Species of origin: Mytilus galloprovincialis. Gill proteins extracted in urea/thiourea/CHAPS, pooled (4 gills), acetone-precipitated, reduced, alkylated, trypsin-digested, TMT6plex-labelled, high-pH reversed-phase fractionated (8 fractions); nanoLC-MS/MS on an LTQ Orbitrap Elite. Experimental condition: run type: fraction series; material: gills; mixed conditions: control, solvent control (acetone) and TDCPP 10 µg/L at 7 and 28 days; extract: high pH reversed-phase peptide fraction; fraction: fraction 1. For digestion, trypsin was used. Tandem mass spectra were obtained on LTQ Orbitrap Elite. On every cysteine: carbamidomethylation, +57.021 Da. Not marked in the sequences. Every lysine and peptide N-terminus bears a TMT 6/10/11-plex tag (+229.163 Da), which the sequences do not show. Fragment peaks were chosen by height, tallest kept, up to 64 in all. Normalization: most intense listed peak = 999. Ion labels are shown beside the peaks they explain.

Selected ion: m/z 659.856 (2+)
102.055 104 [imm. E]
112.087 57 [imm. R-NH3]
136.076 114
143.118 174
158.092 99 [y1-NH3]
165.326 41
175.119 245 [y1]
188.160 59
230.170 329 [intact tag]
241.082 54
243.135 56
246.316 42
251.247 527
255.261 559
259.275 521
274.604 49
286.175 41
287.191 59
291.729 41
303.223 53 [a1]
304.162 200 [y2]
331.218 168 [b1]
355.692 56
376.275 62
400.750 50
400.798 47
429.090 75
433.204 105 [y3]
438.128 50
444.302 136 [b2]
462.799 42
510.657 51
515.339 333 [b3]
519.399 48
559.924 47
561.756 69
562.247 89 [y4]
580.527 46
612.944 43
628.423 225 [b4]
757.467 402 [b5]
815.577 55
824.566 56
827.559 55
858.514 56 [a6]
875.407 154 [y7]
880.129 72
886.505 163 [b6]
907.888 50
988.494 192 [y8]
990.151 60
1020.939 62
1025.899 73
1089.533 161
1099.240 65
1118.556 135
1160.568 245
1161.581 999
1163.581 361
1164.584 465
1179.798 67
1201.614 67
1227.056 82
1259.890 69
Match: TLALEEEER, 0.99
Mods: only the fixed ones
Calculated mass: 1317.6979 Da